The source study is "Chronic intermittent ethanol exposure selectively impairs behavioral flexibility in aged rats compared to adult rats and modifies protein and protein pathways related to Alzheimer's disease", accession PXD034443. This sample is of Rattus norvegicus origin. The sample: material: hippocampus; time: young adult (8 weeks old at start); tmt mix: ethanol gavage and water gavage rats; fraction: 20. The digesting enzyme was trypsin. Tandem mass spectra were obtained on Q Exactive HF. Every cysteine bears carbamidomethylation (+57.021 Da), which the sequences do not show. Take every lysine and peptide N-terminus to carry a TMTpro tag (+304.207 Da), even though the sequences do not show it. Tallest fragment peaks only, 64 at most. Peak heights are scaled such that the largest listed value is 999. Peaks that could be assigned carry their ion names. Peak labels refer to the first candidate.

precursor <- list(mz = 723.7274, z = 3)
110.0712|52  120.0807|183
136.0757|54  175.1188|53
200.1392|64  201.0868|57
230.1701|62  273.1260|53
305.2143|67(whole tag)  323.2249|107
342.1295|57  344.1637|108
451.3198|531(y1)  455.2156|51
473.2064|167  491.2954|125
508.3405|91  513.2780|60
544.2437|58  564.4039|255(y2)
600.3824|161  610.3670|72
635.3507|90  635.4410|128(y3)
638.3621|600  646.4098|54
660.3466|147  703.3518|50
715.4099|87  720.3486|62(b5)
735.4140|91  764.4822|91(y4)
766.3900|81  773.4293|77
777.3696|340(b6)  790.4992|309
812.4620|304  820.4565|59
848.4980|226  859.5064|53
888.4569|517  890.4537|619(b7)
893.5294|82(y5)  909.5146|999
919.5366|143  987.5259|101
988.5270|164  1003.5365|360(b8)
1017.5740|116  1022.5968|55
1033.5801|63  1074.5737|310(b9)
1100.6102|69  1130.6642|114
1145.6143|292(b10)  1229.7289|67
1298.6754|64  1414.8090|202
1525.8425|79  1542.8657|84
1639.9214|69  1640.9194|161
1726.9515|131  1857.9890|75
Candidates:
- GEGGN(deam)GLLAAMEEAIK (prob. 95%)
Elemental formula: C81[13C]14H159N19[15N]4O31S
Calculated monoisotopic mass: 2168.1644 Da
Intensity explained: 31%
Cleavages seen: 11 of 15
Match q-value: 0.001
Protein: Ryanodine receptor 2 (Ryr2, B0LPN4)
Location: 2329-2344
Measured neutral mass: 2168.160 Da